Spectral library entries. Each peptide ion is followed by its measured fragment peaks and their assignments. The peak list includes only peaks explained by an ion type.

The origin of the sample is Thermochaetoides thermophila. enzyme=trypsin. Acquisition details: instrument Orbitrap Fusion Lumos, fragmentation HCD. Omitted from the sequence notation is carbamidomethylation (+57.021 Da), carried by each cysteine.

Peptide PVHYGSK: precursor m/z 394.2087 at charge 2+
197.1279|205 b2
209.1393|34 int. VH-28
216.1336|96 y2-18
221.0916|42 int. YG
234.1444|186 y2
237.1341|252 int. VH
273.1341|300 int. HY-28
273.1543|46 y3-18
277.6397|33 b5^2
291.1659|335 y3
296.1475|441 y5^2
301.1292|643 int. HY
308.1231|39 int. YGS
334.1870|195 b3
345.6815|115 y6^2
358.1508|87 int. HYG
385.2044|26 precursor-18^2
400.1980|132 int. VHY
436.2186|85 y4-18
445.1825|133 int. HYGS
454.2292|944 y4
457.2186|36 int. VHYG
469.2580|21 a4
497.2513|26 b4
554.2722|38 b5
573.2780|198 y5-18
591.2885|999 y5
613.3101|35 a6
623.2952|27 b6-18
641.3042|30 b6
672.3439|58 y6-18
690.3552|462 y6
Est. probability: 99%